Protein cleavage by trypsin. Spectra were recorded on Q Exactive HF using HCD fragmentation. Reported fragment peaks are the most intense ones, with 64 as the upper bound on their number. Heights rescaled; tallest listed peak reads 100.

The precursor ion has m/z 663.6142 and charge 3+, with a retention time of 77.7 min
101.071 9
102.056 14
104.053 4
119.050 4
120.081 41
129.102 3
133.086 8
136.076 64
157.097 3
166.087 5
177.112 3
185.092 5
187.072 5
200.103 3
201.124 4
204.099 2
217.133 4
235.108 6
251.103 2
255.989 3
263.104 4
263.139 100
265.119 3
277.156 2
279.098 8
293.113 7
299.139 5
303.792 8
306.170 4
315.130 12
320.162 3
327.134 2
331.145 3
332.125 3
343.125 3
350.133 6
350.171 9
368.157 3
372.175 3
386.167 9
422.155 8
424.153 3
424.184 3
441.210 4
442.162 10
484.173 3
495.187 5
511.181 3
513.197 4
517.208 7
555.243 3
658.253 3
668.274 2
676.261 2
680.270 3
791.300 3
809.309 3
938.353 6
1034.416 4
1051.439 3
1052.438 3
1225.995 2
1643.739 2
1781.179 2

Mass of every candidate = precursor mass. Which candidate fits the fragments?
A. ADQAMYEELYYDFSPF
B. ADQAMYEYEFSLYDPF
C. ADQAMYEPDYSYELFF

Answer: A
The b and y ion matches total 11 for A, 8 for B and 7 for C.

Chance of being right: 99%
Assignments: 101.071: imm Q; 102.056: imm E; 104.053: imm M; 120.081: imm F; 136.076: imm Y; 157.097: internal SP-CO; 166.087: y1; 185.092: internal SP; 187.072: b2; 200.103: internal QA; 235.108: internal FS; 251.103: internal YD-CO; 263.104: internal DF; 263.139: y2; 265.119: internal YE-CO; 277.156: internal LY; 279.098: internal YD; 293.113: internal YE; 299.139: internal YY-CO; 315.130: b3; 327.134: internal YY; 331.145: internal QAM; 332.125: internal DFS-H2O; 350.133: internal DFS; 350.171: y3; 368.157: b4-H2O; 372.175: internal EEL; 386.167: b4; 422.155: internal YEE; 424.153: internal MYE; 442.162: internal YYD; 495.187: internal AMYE; 513.197: internal YDFS; 517.208: b5; 555.243: internal LYYD; 680.270: b6; 791.300: b7-H2O; 809.309: b7; 938.353: b8; 1034.416: b9-NH3; 1051.439: b9; 1052.438: b9 M+1